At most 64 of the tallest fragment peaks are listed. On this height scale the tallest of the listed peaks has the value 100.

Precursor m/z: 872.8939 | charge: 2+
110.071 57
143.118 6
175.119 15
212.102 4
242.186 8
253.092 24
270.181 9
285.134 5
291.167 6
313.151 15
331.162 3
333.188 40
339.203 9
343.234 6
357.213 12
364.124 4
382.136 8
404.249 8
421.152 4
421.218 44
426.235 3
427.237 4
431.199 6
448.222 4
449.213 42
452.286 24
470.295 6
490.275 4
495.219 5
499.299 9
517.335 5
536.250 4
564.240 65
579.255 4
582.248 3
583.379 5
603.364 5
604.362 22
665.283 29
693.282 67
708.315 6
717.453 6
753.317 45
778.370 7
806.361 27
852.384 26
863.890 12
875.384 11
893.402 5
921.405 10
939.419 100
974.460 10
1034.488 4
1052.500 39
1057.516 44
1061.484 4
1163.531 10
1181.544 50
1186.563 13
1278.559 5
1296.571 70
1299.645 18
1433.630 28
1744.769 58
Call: [Gln->pyro-Glu]-QSIHDEISVSSMDASR
Estimated probability: 99%
Modifications: cyclisation to pyroglutamate on the N-terminus
Molecular formula: C70H113N21O29S
Monoisotopic mass: 1743.7734 Da
Intensity explained: 77%
Bond coverage: 10 of 15
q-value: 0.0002
Neutral mass: 1743.773 Da
Order not shown by the fragments: Q1-I3, M12-D13, A14-S15
Interpreted peaks: [(110.07, "immonium H"), (175.12, "y1"), (253.09, "HD internal"), (333.19, "y3"), (364.12, "HDE-H2O internal"), (382.14, "HDE internal"), (421.22, "a4"), (431.20, "b4-H2O"), (449.21, "b4"), (495.22, "IHDE internal"), (564.24, "b5"), (579.26, "y5"), (665.28, "a6"), (693.28, "b6"), (708.32, "y13-H2O²⁺"), (753.32, "y7"), (778.37, "a7"), (806.36, "b7"), (852.38, "y8"), (863.89, "precursor-H2O²⁺"), (875.38, "b8-H2O"), (893.40, "b8"), (921.41, "y9-H2O"), (939.42, "y9"), (974.46, "b9-H2O"), (1034.49, "y10-H2O"), (1052.50, "y10"), (1061.48, "b10-H2O"), (1163.53, "y11-H2O"), (1181.54, "y11"), (1278.56, "y12-H2O"), (1296.57, "y12"), (1433.63, "y13"), (1744.77, "precursor")]

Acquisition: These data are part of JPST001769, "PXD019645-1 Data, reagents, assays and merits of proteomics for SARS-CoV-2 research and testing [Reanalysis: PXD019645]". Proteins were subjected to digestion with trypsin. The data come from Orbitrap Fusion Lumos.